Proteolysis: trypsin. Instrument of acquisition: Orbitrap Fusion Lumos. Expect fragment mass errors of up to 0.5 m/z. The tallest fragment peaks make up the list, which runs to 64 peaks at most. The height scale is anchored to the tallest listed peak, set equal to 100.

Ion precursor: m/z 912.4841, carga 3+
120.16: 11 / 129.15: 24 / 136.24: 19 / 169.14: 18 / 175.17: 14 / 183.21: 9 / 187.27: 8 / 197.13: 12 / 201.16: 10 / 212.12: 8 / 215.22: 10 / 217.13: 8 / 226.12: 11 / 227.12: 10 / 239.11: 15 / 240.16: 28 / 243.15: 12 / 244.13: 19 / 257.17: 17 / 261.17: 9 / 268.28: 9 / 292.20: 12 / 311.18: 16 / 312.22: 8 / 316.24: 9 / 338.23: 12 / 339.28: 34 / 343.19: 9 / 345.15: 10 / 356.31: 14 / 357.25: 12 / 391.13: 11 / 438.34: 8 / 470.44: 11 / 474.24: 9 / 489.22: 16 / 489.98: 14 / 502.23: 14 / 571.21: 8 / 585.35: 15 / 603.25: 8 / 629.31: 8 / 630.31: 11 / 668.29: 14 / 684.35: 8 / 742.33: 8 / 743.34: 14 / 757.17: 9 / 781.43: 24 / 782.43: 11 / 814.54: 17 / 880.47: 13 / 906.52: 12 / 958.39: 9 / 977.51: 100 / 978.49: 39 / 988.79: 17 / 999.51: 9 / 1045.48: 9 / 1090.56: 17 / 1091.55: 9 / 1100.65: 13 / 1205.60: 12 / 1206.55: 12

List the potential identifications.
QQVYQLSEVVDKLDIPVLC[Carbamidomethyl]YGLR (confidence 0.99)

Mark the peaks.
977.51 → y8
978.49 → y8 isotope
339.28 → b3-NH3
781.43 → y6
1090.56 → y9
988.79 → y17^2
257.17 → b2
814.54 → b14-H2O^2
239.11 → b2-H2O
356.31 → b3
175.17 → y1
743.34 → b6-NH3
668.29 → y5
502.23 → b4-NH3
906.52 → precursor-H2O^3
338.23 → b3-H2O
1205.60 → y10
782.43 → y6 isotope
630.31 → b5-NH3 or y16^3
345.15 → y3
1091.55 → y9 isotope
629.31 → b5-H2O

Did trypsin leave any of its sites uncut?
Yes; the enzyme missed 1, after K12.